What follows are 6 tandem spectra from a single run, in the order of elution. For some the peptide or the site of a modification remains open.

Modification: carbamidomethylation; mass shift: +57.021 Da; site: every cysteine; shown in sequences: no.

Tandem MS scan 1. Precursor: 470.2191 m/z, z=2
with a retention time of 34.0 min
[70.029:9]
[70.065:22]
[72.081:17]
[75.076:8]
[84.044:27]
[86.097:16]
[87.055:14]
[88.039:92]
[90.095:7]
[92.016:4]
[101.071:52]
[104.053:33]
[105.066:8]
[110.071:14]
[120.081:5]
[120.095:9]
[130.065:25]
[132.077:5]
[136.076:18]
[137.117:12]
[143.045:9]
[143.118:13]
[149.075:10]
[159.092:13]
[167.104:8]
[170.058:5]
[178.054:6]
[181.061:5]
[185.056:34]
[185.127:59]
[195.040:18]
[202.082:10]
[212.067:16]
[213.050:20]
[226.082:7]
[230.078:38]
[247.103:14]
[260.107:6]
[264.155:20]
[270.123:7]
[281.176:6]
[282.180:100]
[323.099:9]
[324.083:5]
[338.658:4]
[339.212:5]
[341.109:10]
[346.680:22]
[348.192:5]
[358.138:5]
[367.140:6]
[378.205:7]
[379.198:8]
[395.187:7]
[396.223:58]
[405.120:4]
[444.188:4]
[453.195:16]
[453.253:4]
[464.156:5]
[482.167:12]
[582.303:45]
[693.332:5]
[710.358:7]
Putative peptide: DNQWNPR[+10.0083] (prob. 99%)
PTMs: a heavy SILAC label on R7 | Precursor error: +0.3 ppm
Peak labels:
[70.029:9] "unknown"
[70.065:22] "Imm-P"
[72.081:17] "unknown"
[75.076:8] "unknown"
[84.044:27] "Imm-Q-NH3"
[86.097:16] "unknown"
[87.055:14] "Imm-N"
[88.039:92] "a1"
[90.095:7] "unknown"
[92.016:4] "unknown"
[101.071:52] "Imm-Q"
[104.053:33] "unknown"
[105.066:8] "unknown"
[110.071:14] "unknown"
[120.081:5] "unknown"
[120.095:9] "unknown"
[130.065:25] "unknown"
[132.077:5] "unknown"
[136.076:18] "unknown"
[137.117:12] "unknown"
[143.045:9] "unknown"
[143.118:13] "unknown"
[149.075:10] "unknown"
[159.092:13] "Imm-W"
[167.104:8] "unknown"
[170.058:5] "unknown"
[178.054:6] "unknown"
[181.061:5] "unknown"
[185.056:34] "unknown"
[185.127:59] "y1"
[195.040:18] "unknown"
[202.082:10] "a2"
[212.067:16] "b2-H2O"
[213.050:20] "b2-NH3"
[226.082:7] "unknown"
[230.078:38] "b2"
[247.103:14] "unknown"
[260.107:6] "unknown"
[264.155:20] "unknown"
[270.123:7] "unknown"
[281.176:6] "unknown"
[282.180:100] "y2"
[323.099:9] "unknown"
[324.083:5] "unknown"
[338.658:4] "unknown"
[339.212:5] "unknown"
[341.109:10] "b3-NH3"
[346.680:22] "unknown"
[348.192:5] "unknown"
[358.138:5] "b3"
[367.140:6] "unknown"
[378.205:7] "unknown"
[379.198:8] "y3-NH3"
[395.187:7] "unknown"
[396.223:58] "y3"
[405.120:4] "unknown"
[444.188:4] "unknown"
[453.195:16] "unknown"
[453.253:4] "unknown"
[464.156:5] "unknown"
[482.167:12] "unknown"
[582.303:45] "y4"
[693.332:5] "y5-NH3"
[710.358:7] "y5"

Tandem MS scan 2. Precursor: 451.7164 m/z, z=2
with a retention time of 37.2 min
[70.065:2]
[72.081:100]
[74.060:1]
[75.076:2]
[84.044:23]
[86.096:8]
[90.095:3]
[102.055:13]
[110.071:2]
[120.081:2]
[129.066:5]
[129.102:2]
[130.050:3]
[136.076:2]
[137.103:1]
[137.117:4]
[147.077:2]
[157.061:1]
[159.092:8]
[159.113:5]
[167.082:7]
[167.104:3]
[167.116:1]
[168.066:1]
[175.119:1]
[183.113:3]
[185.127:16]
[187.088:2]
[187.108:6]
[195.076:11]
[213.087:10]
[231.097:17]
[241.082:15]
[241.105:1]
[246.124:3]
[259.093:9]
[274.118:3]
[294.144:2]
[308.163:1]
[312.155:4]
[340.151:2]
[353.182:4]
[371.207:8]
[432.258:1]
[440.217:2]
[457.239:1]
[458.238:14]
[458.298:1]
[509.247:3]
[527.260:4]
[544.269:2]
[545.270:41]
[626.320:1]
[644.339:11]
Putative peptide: EEVSSWR[+10.0083] (prob. 99%)
PTMs: a heavy SILAC label on R7 | Precursor error: +1.5 ppm
Peak labels:
[70.065:2] "unknown"
[72.081:100] "Imm-V"
[74.060:1] "unknown"
[75.076:2] "unknown"
[84.044:23] "Imm-E-H2O"
[86.096:8] "unknown"
[90.095:3] "unknown"
[102.055:13] "a1"
[110.071:2] "unknown"
[120.081:2] "unknown"
[129.066:5] "unknown"
[129.102:2] "unknown"
[130.050:3] "unknown"
[136.076:2] "unknown"
[137.103:1] "unknown"
[137.117:4] "unknown"
[147.077:2] "unknown"
[157.061:1] "unknown"
[159.092:8] "Imm-W"
[159.113:5] "int. VS-CO"
[167.082:7] "unknown"
[167.104:3] "unknown"
[167.116:1] "y1-H2O"
[168.066:1] "unknown"
[175.119:1] "unknown"
[183.113:3] "unknown"
[185.127:16] "y1"
[187.088:2] "unknown"
[187.108:6] "int. VS"
[195.076:11] "unknown"
[213.087:10] "unknown"
[231.097:17] "a2"
[241.082:15] "b2-H2O"
[241.105:1] "unknown"
[246.124:3] "int. SW-CO"
[259.093:9] "b2"
[274.118:3] "int. SW"
[294.144:2] "unknown"
[308.163:1] "unknown"
[312.155:4] "unknown"
[340.151:2] "b3-H2O"
[353.182:4] "unknown"
[371.207:8] "y2"
[432.258:1] "unknown"
[440.217:2] "unknown"
[457.239:1] "unknown"
[458.238:14] "y3"
[458.298:1] "unknown"
[509.247:3] "unknown"
[527.260:4] "y4-H2O"
[544.269:2] "unknown"
[545.270:41] "y4"
[626.320:1] "unknown"
[644.339:11] "y5"

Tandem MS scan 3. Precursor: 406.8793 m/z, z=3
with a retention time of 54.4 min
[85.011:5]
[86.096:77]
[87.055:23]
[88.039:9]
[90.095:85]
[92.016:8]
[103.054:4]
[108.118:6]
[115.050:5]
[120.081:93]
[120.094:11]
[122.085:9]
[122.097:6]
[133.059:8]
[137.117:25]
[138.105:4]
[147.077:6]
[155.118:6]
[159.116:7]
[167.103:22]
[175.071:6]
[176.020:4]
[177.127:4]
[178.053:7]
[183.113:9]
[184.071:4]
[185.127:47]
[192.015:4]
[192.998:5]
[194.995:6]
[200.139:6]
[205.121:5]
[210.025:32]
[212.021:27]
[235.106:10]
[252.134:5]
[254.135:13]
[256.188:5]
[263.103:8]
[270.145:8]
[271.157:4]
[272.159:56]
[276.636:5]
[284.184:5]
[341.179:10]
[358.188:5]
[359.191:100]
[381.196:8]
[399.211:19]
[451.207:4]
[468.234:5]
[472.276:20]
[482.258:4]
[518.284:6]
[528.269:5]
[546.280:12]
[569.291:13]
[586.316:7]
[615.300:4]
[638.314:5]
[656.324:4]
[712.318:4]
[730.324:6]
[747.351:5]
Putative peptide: K[+8.0142]FDFSNLSSR[+10.0083] (prob. 99%)
PTMs: a heavy SILAC label on K1 and a heavy SILAC label on R10 | Precursor error: +0.1 ppm
Peak labels:
[85.011:5] "unknown"
[86.096:77] "Imm-L/I"
[87.055:23] "Imm-N"
[88.039:9] "Imm-D"
[90.095:85] "unknown"
[92.016:8] "unknown"
[103.054:4] "unknown"
[108.118:6] "unknown"
[115.050:5] "unknown"
[120.081:93] "Imm-F"
[120.094:11] "unknown"
[122.085:9] "unknown"
[122.097:6] "unknown"
[133.059:8] "unknown"
[137.117:25] "unknown"
[138.105:4] "unknown"
[147.077:6] "int. SS-CO"
[155.118:6] "unknown"
[159.116:7] "unknown"
[167.103:22] "unknown"
[175.071:6] "int. SS"
[176.020:4] "unknown"
[177.127:4] "unknown"
[178.053:7] "unknown"
[183.113:9] "unknown"
[184.071:4] "unknown"
[185.127:47] "y1"
[192.015:4] "unknown"
[192.998:5] "unknown"
[194.995:6] "unknown"
[200.139:6] "unknown"
[205.121:5] "unknown"
[210.025:32] "unknown"
[212.021:27] "unknown"
[235.106:10] "int. FS"
[252.134:5] "unknown"
[254.135:13] "unknown"
[256.188:5] "a2"
[263.103:8] "int. FD"
[270.145:8] "unknown"
[271.157:4] "unknown"
[272.159:56] "y2"
[276.636:5] "unknown"
[284.184:5] "b2"
[341.179:10] "y3-H2O"
[358.188:5] "unknown"
[359.191:100] "y3"
[381.196:8] "b3-H2O"
[399.211:19] "b3"
[451.207:4] "unknown"
[468.234:5] "unknown"
[472.276:20] "y4"
[482.258:4] "unknown"
[518.284:6] "a4"
[528.269:5] "b4-H2O"
[546.280:12] "b4"
[569.291:13] "y5-NH3"
[586.316:7] "y5"
[615.300:4] "b5-H2O"
[638.314:5] "unknown"
[656.324:4] "y6-NH3"
[712.318:4] "unknown"
[730.324:6] "b6-NH3"
[747.351:5] "b6"

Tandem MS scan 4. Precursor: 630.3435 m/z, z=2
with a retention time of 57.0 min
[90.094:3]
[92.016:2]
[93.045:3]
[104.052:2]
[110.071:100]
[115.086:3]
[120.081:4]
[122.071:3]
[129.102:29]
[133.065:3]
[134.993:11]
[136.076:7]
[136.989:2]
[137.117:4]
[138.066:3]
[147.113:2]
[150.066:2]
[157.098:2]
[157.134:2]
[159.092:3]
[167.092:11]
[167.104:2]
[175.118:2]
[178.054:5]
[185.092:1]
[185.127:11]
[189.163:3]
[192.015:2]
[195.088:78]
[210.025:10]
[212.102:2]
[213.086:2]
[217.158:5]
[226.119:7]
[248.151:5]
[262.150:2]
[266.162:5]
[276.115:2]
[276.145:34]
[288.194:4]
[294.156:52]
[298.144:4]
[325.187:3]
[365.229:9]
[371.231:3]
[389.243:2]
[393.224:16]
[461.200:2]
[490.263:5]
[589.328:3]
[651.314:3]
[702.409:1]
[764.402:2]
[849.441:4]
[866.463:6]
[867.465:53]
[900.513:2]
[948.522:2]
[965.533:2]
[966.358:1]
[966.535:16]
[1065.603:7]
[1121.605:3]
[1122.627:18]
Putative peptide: no peptide assigned

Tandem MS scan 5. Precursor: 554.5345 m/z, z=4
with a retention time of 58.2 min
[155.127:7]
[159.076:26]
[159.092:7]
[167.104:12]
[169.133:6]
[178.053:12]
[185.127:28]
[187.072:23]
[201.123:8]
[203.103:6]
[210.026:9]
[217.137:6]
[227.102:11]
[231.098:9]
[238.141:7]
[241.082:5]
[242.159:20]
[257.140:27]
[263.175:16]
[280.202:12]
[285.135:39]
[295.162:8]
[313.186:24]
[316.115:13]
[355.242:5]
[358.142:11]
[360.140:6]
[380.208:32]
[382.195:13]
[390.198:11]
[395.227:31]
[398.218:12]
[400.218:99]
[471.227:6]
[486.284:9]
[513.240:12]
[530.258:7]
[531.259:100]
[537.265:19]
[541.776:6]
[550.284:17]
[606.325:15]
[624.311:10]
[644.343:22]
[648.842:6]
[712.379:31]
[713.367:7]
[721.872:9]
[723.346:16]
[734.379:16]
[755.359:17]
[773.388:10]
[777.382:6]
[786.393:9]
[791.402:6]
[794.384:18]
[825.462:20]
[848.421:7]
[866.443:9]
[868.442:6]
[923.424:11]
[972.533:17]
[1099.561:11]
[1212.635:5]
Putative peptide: IR[+10.0083]DPNQGGK[+8.0142]DITEEIMSGAR[+10.0083] (prob. 99%)
PTMs: a heavy SILAC label on R2, a heavy SILAC label on K9 and a heavy SILAC label on R20 | Precursor error: +1.4 ppm
Peak labels:
[155.127:7] "unknown"
[159.076:26] "unknown"
[159.092:7] "unknown"
[167.104:12] "unknown"
[169.133:6] "unknown"
[178.053:12] "unknown"
[185.127:28] "y1"
[187.072:23] "unknown"
[201.123:8] "unknown"
[203.103:6] "int. TE-CO"
[210.026:9] "unknown"
[217.137:6] "unknown"
[227.102:11] "unknown"
[231.098:9] "int. TE"
[238.141:7] "unknown"
[241.082:5] "unknown"
[242.159:20] "unknown"
[257.140:27] "unknown"
[263.175:16] "b2-NH3"
[280.202:12] "b2"
[285.135:39] "unknown"
[295.162:8] "unknown"
[313.186:24] "y3"
[316.115:13] "unknown"
[355.242:5] "unknown"
[358.142:11] "unknown"
[360.140:6] "int. TEE"
[380.208:32] "unknown"
[382.195:13] "unknown"
[390.198:11] "unknown"
[395.227:31] "b3"
[398.218:12] "unknown"
[400.218:99] "y4"
[471.227:6] "unknown"
[486.284:9] "unknown"
[513.240:12] "unknown"
[530.258:7] "unknown"
[531.259:100] "y5"
[537.265:19] "y15^3+"
[541.776:6] "b10-NH3^2+"
[550.284:17] "b10^2+"
[606.325:15] "b5"
[624.311:10] "unknown"
[644.343:22] "y6"
[648.842:6] "b12-NH3^2+"
[712.379:31] "unknown"
[713.367:7] "unknown"
[721.872:9] "b13^2+"
[723.346:16] "unknown"
[734.379:16] "b6"
[755.359:17] "unknown"
[773.388:10] "y7"
[777.382:6] "b14-H2O^2+"
[786.393:9] "b14^2+"
[791.402:6] "b7"
[794.384:18] "unknown"
[825.462:20] "unknown"
[848.421:7] "b8"
[866.443:9] "unknown"
[868.442:6] "unknown"
[923.424:11] "unknown"
[972.533:17] "unknown"
[1099.561:11] "b10"
[1212.635:5] "b11"

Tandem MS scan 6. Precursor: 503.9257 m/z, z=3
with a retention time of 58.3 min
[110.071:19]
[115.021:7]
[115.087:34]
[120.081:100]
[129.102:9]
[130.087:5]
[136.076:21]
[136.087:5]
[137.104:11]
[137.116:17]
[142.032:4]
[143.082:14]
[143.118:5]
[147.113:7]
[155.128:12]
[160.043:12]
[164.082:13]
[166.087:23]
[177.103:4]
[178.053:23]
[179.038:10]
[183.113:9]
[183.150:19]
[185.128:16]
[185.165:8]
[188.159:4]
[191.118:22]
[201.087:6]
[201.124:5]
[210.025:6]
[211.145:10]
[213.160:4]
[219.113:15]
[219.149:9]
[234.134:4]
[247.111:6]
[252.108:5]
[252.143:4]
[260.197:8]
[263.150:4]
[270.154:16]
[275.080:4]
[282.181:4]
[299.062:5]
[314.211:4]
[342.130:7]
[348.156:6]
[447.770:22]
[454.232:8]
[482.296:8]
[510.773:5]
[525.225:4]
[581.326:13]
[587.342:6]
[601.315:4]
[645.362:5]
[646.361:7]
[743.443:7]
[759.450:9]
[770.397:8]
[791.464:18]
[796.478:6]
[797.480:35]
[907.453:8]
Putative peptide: AAFAELHNCIIDK[+8.0142] (prob. 80%)
Peak labels:
[110.071:19] "Imm-H"
[115.021:7] "unknown"
[115.087:34] "a2"
[120.081:100] "Imm-F"
[129.102:9] "unknown"
[130.087:5] "unknown"
[136.076:21] "unknown"
[136.087:5] "unknown"
[137.104:11] "unknown"
[137.116:17] "y1-H2O"
[142.032:4] "unknown"
[143.082:14] "b2"
[143.118:5] "unknown"
[147.113:7] "unknown"
[155.128:12] "y1"
[160.043:12] "unknown"
[164.082:13] "unknown"
[166.087:23] "unknown"
[177.103:4] "unknown"
[178.053:23] "unknown"
[179.038:10] "unknown"
[183.113:9] "unknown"
[183.150:19] "unknown"
[185.128:16] "unknown"
[185.165:8] "unknown"
[188.159:4] "unknown"
[191.118:22] "unknown"
[201.087:6] "unknown"
[201.124:5] "unknown"
[210.025:6] "unknown"
[211.145:10] "unknown"
[213.160:4] "unknown"
[219.113:15] "unknown"
[219.149:9] "unknown"
[234.134:4] "unknown"
[247.111:6] "unknown"
[252.108:5] "unknown"
[252.143:4] "y2-H2O"
[260.197:8] "unknown"
[263.150:4] "unknown"
[270.154:16] "y2"
[275.080:4] "unknown"
[282.181:4] "unknown"
[299.062:5] "unknown"
[314.211:4] "unknown"
[342.130:7] "unknown"
[348.156:6] "int. FAE"
[447.770:22] "unknown"
[454.232:8] "y7^2+"
[482.296:8] "unknown"
[510.773:5] "y8^2+"
[525.225:4] "int. LHNC"
[581.326:13] "unknown"
[587.342:6] "unknown"
[601.315:4] "unknown"
[645.362:5] "unknown"
[646.361:7] "unknown"
[743.443:7] "unknown"
[759.450:9] "unknown"
[770.397:8] "y6"
[791.464:18] "unknown"
[796.478:6] "unknown"
[797.480:35] "unknown"
[907.453:8] "y7"

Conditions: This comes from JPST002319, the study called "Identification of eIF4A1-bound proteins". This one is from Homo sapiens. The study identifies proteins bound to the translation initiation factor eIF4A1 in HEK293 cells. Lysates from unlabelled naive cells and heavy-labelled cells expressing SBP-tagged eIF4A1 were subjected to streptavidin pulldown and pooled for a single SILAC LC-MS/MS analysis. SILAC labelling (light naive, heavy SBP-eIF4A1); streptavidin pulldown from lysates; pulldowns pooled; LC-MS/MS on Q Exactive. Conditions of this sample: strain: HEK293; material: cells; extract: streptavidin pulldown; silac mix: light naive cells vs heavy SBP-tagged eIF4A1-expressing cells. Cleaved with trypsin. Instrument used: Q Exactive.